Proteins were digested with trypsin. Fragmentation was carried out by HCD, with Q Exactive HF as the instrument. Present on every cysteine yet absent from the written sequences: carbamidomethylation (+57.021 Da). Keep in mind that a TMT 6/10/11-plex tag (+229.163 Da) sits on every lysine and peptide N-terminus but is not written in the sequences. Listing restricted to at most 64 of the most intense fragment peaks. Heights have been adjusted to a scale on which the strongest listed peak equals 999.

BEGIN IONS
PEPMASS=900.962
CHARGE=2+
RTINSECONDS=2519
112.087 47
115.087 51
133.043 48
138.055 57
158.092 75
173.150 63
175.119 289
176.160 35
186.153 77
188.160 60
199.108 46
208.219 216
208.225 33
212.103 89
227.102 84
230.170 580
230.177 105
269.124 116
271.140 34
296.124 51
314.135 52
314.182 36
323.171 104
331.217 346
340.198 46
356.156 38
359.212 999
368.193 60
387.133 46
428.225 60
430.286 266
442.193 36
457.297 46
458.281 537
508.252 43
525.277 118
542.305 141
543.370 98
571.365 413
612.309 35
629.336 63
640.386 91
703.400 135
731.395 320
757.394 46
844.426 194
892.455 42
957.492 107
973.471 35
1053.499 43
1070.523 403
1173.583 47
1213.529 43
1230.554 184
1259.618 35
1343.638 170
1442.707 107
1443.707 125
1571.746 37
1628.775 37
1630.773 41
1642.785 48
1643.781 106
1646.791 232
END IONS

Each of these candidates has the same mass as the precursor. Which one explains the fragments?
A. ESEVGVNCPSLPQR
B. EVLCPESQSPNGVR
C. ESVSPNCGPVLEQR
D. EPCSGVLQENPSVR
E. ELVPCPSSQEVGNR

EVLCPESQSPNGVR, listed as B.

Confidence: almost certain, 99%
Interpreted peaks:
mz,ion
112.087,imm R-NH3
133.043,imm C(cam)
158.092,y_1-NH3
175.119,y_1
199.108,int PE-CO
212.103,int PN
227.102,int PE
230.170,whole tag
269.124,int PNG
271.140,int NGV
296.124,int PES-H2O
314.135,int PES
314.182,y_3-NH3
331.217,a_1
356.156,int SPNG
359.212,b_1
368.193,int PNGV
387.133,int CPE
428.225,y_4-NH3
430.286,a_2
442.193,int PESQ
458.281,b_2
525.277,y_5-NH3
542.305,y_5
543.370,a_3
571.365,b_3
612.309,y_6-NH3
629.336,y_6
703.400,a_4
731.395,b_4
757.394,y_7
844.426,y_8
957.492,b_6
973.471,y_9
1053.499,y_10-NH3
1070.523,y_10
1213.529,y_11-NH3
1230.554,y_11
1259.618,b_9
1343.638,y_12
1442.707,y_13
1443.707,y_13 iso1